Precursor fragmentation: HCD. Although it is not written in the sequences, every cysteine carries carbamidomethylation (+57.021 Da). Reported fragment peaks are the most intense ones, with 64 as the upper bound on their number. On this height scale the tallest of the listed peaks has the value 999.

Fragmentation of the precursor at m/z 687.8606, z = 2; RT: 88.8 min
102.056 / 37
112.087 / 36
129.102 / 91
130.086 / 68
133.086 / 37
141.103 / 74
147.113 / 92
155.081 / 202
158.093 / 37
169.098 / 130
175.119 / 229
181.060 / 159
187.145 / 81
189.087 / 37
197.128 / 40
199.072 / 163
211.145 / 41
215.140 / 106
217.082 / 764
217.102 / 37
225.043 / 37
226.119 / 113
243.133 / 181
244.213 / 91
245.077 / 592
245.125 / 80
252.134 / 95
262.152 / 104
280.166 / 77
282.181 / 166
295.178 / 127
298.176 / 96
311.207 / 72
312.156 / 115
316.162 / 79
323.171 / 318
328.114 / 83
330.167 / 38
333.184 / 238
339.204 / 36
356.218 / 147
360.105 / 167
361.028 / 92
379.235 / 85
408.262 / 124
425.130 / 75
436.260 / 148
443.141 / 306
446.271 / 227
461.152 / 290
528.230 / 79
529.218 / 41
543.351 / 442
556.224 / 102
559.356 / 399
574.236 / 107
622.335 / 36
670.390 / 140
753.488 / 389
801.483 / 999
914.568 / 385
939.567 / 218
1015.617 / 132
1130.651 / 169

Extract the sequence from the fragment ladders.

The precursor has m/z 687.8606 and charge 2+, which gives a neutral mass of 1373.707 Da.

y series, reading in from the C-terminus, initial value water plus a proton (19.018):
y1 175.119: +156.101 = R
y2 262.152: +87.033 = S
y3 333.184: +71.032 = A
y4 446.271: +113.087 = L/I
y5 559.356: +113.085 = L/I
y7 801.483: +242.127 = perhaps E + L/I, or K + N (order unknown)
y8 914.568: +113.085 = L/I
y9 1015.617: +101.049 = T
y10 1130.651: +115.034 = D
Going from the last y ion to the whole peptide (MH+): 244.06 = perhaps D + E (order unknown)

b series, reading in from the N-terminus, initial value a proton (1.007):
b2 245.077: +244.070 = perhaps D + E, or M(+15.99) + P (order unknown)
b3 360.105: +115.028 = D
b4 461.152: +101.047 = T
b5 574.236: +113.084 = L/I

From these steps alone: <gap 244.070>DTL<gap 242.127>LLASR. I and L are not distinguished.

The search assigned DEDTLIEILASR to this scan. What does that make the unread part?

DE accounts for the 244.070 gap (calc. 244.070).
IE accounts for the 242.127 gap (calc. 242.127).
Its calculated mass is 1373.704 Da, and the precursor gives 1373.707.

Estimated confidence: 99%
Marked peaks: imm(E) = 102.06 | imm(R-NH3) = 112.09 | y_1-NH3 = 158.09 | y_1 = 175.12 | int. TL-CO = 187.15 | int. TL-H2O = 197.13 | int. TL = 215.14 | a_2 = 217.08 | int. IE = 243.13 | b_2 = 245.08 | y_2-NH3 = 245.13 | y_2 = 262.15 | int. DTL-H2O = 312.16 | y_3-NH3 = 316.16 | int. DTL = 330.17 | y_3 = 333.18 | int. LIE = 356.22 | b_3 = 360.11 | b_4-H2O = 443.14 | y_4 = 446.27 | b_4 = 461.15 | b_5-H2O = 556.22 | y_5 = 559.36 | b_5 = 574.24 | y_6-H2O = 670.39 | y_7 = 801.48 | y_8 = 914.57 | y_9 = 1015.62 | y_10 = 1130.65